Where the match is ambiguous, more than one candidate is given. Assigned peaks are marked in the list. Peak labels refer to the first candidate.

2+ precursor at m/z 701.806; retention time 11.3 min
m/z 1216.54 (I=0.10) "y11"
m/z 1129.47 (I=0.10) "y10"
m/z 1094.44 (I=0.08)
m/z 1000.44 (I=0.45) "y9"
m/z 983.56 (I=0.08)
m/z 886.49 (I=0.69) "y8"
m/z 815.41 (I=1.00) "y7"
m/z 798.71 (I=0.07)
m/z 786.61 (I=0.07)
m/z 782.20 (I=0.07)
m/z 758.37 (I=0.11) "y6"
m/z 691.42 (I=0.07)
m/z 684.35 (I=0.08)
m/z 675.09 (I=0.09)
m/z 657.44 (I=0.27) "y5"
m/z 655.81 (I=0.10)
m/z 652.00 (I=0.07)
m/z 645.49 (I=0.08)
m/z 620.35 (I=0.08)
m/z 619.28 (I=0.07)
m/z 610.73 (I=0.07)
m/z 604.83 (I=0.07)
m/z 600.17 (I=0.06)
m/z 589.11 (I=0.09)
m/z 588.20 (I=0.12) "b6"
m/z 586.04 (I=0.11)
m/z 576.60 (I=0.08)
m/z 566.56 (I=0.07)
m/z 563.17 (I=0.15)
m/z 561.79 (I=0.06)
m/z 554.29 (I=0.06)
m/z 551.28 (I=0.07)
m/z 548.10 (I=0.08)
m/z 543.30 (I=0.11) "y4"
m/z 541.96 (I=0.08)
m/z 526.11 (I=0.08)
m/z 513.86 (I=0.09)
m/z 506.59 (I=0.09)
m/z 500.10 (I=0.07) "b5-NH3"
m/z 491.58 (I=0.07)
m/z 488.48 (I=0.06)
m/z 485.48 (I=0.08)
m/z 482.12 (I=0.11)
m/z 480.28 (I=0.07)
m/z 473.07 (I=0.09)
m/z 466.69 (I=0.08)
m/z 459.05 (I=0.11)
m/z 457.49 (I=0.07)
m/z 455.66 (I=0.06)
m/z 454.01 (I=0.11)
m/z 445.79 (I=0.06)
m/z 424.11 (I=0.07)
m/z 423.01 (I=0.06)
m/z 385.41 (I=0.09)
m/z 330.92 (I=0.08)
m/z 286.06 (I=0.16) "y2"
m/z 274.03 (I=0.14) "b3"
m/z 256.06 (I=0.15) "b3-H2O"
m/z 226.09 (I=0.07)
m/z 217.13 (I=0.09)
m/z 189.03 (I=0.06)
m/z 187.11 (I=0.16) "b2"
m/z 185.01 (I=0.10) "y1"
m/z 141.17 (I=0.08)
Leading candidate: GESENAGTNQETR(+10)
Assignment confidence: 99%
Also possible: none found
Modified residues: a heavy SILAC label on R13
Formula: C46[13C]6H85N15[15N]4O26
Share of listed intensity explained: 49%
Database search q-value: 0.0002
From protein: Serine/arginine-rich splicing factor 4 (SRSF4, Q08170)
Position in protein: 429-441
Organism: Homo sapiens
Measured neutral mass: 1401.597 Da
Order not fixed by the main ion series: G1-E2, Q10-E11

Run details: The sample was sourced from Homo sapiens. The study maps the human mitochondrial TOM complex interactome and identifies TRABD as a new interactor. In this dataset, HEK293 cells were treated with TRABD siRNA or non-targeting siRNA, SILAC labelled, and lysates were mixed to measure the effect of TRABD knockdown on the cellular proteome, in four biological replicates with a label switch. Sample details: strain: HEK293 Flp-In T-REx; material: whole cell lysate; medium: SILAC DMEM high glucose with 10% dialyzed FBS; time: 72 h after siRNA transfection; silac mix: TRABD siRNA versus non-targeting siRNA. Protease used: trypsin. Which instrument and fragmentation? Orbitrap Ascend and HCD. Low-resolution MS/MS; allow 0.5 m/z on fragment masses.